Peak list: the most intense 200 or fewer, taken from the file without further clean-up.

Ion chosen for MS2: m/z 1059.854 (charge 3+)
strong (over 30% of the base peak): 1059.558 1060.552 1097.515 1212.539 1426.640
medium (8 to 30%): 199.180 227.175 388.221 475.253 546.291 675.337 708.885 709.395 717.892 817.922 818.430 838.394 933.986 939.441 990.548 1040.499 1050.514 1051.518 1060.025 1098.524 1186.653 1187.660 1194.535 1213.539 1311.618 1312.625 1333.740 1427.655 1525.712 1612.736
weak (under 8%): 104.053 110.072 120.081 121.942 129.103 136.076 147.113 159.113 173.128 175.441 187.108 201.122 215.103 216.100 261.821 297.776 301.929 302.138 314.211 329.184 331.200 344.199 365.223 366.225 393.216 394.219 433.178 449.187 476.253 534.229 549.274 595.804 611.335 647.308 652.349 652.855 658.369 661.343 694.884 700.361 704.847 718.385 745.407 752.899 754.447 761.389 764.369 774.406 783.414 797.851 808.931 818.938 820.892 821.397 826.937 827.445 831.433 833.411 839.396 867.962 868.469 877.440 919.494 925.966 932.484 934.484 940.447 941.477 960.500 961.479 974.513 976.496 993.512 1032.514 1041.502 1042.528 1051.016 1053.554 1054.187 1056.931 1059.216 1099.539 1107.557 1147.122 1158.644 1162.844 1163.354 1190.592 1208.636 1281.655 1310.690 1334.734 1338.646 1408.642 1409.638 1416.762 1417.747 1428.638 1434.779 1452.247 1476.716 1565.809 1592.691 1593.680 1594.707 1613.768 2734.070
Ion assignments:
immonium M 104.053
immonium H 110.072
immonium F 120.081
y1-H2O 129.103
immonium Y 136.076
y1 147.113
int. SV-CO 159.113
int. LS-CO 173.128
int. SV 187.108
a2 199.180
int. LS 201.122
int. VD 215.103
int. SQ 216.100
b2 227.175
int. SVD 302.138
b3 314.211
int. LSQ 329.184
y3 331.200
int. PVF 344.199
y4 388.221
int. MSVD 433.178
y5 475.253
y5 isotope 476.253
y6 546.291
y13-H2O++ 647.308
b13-H2O++ 658.369
y7 675.337
b14-H2O++ 708.885
b14++ 717.892
b15-H2O++ 774.406
b15++ 783.414
y16-H2O++ 797.851
b16-H2O++ 817.922
b16-H2O++ isotope 818.430
b16-H2O++ 2nd isotope 818.938
b16++ 826.937
b16++ isotope 827.445
y8 838.394
y8 isotope 839.396
b17-NH3++ 867.962
b17-NH3++ isotope 868.469
b9 919.494
b18++ 933.986
b18++ isotope 934.484
y9 939.441
y9 isotope 940.447
b19-H2O++ 974.513
b10 990.548
b20-NH3++ 1032.514
y10 1040.499
y10 isotope 1041.502
precursor-NH3+++ 1054.187
y11 1097.515
y11 isotope 1098.524
b12 1186.653
b12 isotope 1187.660
y12-H2O 1194.535
y12 1212.539
y12 isotope 1213.539
y13 1311.618
y13 isotope 1312.625
b13 1333.740
b13 isotope 1334.734
y14-H2O 1408.642
y14-H2O isotope 1409.638
b14-H2O 1416.762
b14-NH3 1417.747
y14 1426.640
y14 isotope 1427.655
b14 1434.779
y15 1525.712
b15 1565.809
y16-H2O 1594.707
y16 1612.736
Best hit: LLSQSGPVHAPVFTMSVDVDGTTYEASGPSK (0.99)
Explained intensity: 63% | Backbone bonds with an ion: 22 of 30 | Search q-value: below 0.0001 | Source protein: Spermatid perinuclear RNA-binding protein (Strbp, Q91WM1) | Residues: 406-436

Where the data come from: The material is from Mus musculus. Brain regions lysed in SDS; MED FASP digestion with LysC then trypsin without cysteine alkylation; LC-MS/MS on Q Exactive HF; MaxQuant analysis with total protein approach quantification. Sample conditions: strain: C57BL/10J; extract: SDS lysate, MED FASP LysC and trypsin digest. Proteolysis was carried out with trypsin. Mass spectrometer: Q Exactive HF. Fragmentation method: HCD.